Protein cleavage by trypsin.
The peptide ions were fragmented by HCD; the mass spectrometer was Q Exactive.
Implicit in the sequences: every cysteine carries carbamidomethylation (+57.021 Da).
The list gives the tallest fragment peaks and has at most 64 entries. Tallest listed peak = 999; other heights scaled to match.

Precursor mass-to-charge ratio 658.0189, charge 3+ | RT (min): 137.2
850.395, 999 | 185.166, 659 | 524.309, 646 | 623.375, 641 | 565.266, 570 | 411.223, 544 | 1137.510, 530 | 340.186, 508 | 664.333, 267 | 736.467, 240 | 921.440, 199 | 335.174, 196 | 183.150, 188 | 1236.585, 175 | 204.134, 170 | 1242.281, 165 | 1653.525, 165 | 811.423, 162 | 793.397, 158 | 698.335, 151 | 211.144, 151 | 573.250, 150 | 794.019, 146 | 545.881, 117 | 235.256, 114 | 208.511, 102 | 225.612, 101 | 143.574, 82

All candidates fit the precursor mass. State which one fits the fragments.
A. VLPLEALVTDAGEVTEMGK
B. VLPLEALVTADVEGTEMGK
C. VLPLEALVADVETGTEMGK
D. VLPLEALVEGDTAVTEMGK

The answer is VLPLEALVTDAGEVTEMGK, option A.

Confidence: 99%
What each peak is:
mz,ion
850.395,y8
185.166,a2
524.309,int. PLEAL
623.375,b6
565.266,y5
411.223,int. PLEA
1137.510,y11
340.186,int. PLE
664.333,y6
736.467,b7
921.440,y9
335.174,y3
183.150,int. LP-CO
1236.585,y12
204.134,y2
211.144,int. LP